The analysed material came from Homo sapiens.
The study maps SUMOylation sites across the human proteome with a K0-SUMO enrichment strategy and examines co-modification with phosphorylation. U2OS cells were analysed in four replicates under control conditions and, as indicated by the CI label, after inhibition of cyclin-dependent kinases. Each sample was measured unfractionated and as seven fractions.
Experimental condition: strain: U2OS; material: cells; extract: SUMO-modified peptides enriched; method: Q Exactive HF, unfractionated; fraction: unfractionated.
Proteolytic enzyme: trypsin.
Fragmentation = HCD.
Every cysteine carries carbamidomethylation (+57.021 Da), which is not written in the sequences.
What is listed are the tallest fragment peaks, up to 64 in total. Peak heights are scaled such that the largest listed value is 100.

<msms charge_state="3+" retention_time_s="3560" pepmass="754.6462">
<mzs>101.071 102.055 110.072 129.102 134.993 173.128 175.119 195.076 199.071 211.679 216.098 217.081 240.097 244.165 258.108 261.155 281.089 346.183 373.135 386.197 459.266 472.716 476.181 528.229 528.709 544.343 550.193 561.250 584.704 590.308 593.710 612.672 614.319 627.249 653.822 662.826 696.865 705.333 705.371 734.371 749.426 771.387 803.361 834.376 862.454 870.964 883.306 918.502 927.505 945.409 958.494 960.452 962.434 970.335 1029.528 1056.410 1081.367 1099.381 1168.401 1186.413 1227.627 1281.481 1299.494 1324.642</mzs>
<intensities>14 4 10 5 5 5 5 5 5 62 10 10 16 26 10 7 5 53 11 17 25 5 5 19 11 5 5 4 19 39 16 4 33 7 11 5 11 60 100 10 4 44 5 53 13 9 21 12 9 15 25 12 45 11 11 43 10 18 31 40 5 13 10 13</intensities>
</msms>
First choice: DEENHEESESLQEDMLGNR via the M+1 peak
How sure: 90%
Modified residues: none
Monoisotopic mass: 2259.9186 Da
Bonds covered: 11 of 18
Source protein: Cell division cycle and apoptosis regulator protein 1 (CCAR1, Q8IX12)
Position in protein: 985-1003
Protein's organism: Homo sapiens
Order not shown by the fragments: D1-E7, G17-N18
What each peak is:
m/z 705.333: y6
m/z 346.183: y3
m/z 834.376: y7
m/z 962.434: y8
m/z 1186.413: b10
m/z 590.308: y5
m/z 1168.401: b10-H2O
m/z 459.266: y4
m/z 883.306: b7
m/z 584.704: b10-H2O++
m/z 1099.381: b9
m/z 240.097: internal QE-H2O
m/z 593.710: b10++
m/z 945.409: y8-NH3
m/z 101.071: imm Q
m/z 1281.481: b11-H2O
m/z 970.335: b8
m/z 373.135: internal EEN
m/z 258.108: internal QE
m/z 1299.494: b11
m/z 1081.367: b9-H2O
m/z 110.072: imm H
m/z 217.081: a2
m/z 550.193: b9++
m/z 472.716: y8-H2O++
m/z 175.119: y1
m/z 102.055: imm E